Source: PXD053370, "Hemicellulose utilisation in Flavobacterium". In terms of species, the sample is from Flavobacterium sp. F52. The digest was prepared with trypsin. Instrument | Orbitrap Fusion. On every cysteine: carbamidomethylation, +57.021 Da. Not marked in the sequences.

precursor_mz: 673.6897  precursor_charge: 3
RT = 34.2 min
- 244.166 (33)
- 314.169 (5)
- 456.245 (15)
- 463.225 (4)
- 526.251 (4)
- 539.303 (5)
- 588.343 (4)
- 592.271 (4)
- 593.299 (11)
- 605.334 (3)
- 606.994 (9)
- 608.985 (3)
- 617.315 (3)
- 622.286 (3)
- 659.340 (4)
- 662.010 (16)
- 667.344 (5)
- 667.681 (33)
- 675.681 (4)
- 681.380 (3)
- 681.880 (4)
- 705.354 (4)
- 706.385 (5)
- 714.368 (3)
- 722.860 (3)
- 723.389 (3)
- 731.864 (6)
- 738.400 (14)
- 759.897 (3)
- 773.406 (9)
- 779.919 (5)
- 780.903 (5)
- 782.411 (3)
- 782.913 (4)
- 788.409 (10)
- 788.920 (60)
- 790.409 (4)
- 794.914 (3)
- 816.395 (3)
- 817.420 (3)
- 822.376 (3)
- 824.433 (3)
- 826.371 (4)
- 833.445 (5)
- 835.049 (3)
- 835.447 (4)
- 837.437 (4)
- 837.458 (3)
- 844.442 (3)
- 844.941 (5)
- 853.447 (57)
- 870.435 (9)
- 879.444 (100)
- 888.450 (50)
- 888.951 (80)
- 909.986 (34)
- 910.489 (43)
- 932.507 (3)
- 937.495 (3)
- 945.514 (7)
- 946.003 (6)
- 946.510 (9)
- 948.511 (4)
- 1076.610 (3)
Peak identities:
| m/z | ion |
|---|---|
| 244.17 | y2 +PK |
| 456.25 | y4 +PD |
| 593.30 | y5 +H |
| 706.39 | y6 +I |
| 948.51 | y8 +LE |
| 1076.61 | y9 +K |
| 588.34 | y10 2+ +V |
| 681.38 | y11 2+ +W |
| 738.40 | y12 2+ +N |
| 788.92 | y13 2+ +T |
| 853.45 | y14 2+ +E |
| 909.99 | y15 2+ +L |
| 606.99 | y15 3+ |
| 945.51 | y16 2+ +A |
| 314.17 | b3 +EAL |
| 782.41 | b13 2+ |
| 888.45 | b15 2+ +PD |
| 817.42 | y7-H2O |
| 779.92 | y13-H2O 2+ |
| 844.44 | y14-H2O 2+ |
| 844.94 | y14-NH3 2+ |
| 526.25 | b5-H2O |
| 826.37 | b7-H2O |
| 773.41 | b13-H2O 2+ |
| 879.44 | b15-H2O 2+ |
| 667.68 | p-H2O 3+ |
| 681.88 | y11 2+ iso1 |
| 782.91 | b13 2+ iso1 |
| 888.95 | b15 2+ iso1 |
| 910.49 | y15 2+ iso1 |
Peptide call: EALETNWVKLEIHPDPK
Conf.: almost certain
Other candidates: -
Mods: none
Formula: C92H143N23O28
Calculated mass: 2018.0473 Da
Mass error: -0.0 ppm
Share of listed intensity explained: 80%
Bond coverage: 13 of 16
From protein: Thiazole synthase (thiG, A0ABY0L5B8)
Precursor neutral mass: 2018.047 Da
Residues whose order the peaks leave open: L10-E11, P14-D15, P16-K17